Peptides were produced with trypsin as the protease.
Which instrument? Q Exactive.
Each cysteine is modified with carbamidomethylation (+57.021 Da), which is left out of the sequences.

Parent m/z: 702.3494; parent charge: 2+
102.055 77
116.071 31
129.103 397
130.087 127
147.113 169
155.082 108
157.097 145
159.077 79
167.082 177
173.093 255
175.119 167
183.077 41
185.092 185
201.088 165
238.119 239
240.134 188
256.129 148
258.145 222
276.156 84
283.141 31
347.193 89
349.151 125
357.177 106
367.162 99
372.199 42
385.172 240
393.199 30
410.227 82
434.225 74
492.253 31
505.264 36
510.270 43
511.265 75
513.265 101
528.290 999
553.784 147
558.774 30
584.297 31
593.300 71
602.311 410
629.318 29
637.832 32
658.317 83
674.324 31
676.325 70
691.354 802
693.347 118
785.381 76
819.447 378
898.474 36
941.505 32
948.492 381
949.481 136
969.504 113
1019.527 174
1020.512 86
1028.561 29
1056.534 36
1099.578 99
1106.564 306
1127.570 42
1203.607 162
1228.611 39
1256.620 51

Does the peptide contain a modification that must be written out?
Negative.

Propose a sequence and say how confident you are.
1. EAPSAEKYPNAAR (secure)

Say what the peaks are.
ion	m/z
y1	175.119
y5	528.290
y6	691.354
y7	819.447
y7^2+	410.227
y8	948.492
y9	1019.527
y9^2+	510.270
y10	1106.564
y10^2+	553.784
y11	1203.607
y11^2+	602.311
y12^2+	637.832
b2	201.088
b4	385.172
b7^2+	357.177
y5-17	511.265
y6-17	674.324
y11-18^2+	593.300
y12-17^2+	629.318
b2-18	183.077
b4-18	367.162
a1	102.055
a2	173.093
precursor-18^2+	693.347
int. PS-28	157.097
int. SA	159.077
int. PS-18	167.082
int. PS	185.092
int. APS-18	238.119
int. EK-18	240.134
int. APS	256.129
int. EK	258.145
int. PNA	283.141
int. PSAEK	513.265

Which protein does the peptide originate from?
Elongation factor 1-beta (NCU06035, Q7S4F0), residues 43 to 55.